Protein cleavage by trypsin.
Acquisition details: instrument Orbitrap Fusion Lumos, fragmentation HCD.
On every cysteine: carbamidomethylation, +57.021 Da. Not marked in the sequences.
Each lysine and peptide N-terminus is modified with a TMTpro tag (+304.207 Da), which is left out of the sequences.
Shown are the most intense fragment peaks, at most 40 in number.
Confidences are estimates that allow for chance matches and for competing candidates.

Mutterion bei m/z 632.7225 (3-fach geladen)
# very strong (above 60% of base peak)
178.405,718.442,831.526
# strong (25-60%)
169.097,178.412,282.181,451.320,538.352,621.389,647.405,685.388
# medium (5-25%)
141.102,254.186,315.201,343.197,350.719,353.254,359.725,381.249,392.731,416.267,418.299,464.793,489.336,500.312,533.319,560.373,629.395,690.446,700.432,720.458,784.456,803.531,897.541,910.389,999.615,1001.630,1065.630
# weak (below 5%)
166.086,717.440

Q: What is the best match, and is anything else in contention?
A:
- LAASALPALVM(ox)SK (high, 99%)

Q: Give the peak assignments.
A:
y1+: 451.32
y2+: 538.35
y3+: 685.39
y3++: 343.20
y4+: 784.46
y4++: 392.73
y5+: 897.54
y7+: 1065.63
y7++: 533.32
b1+: 418.30
b2+: 489.34
b3+: 560.37
b4+: 647.41
b5+: 718.44
b6+: 831.53
b8+: 999.62
y3-CH4SO+: 621.39
y4-CH4SO+: 720.46
y7-CH4SO+: 1001.63
b4-H2O+: 629.40
b5-H2O+: 700.43
a5+: 690.45
a6+: 803.53
PA-CO internal: 141.10
PA internal: 169.10
ALP internal: 282.18
PALV internal: 381.25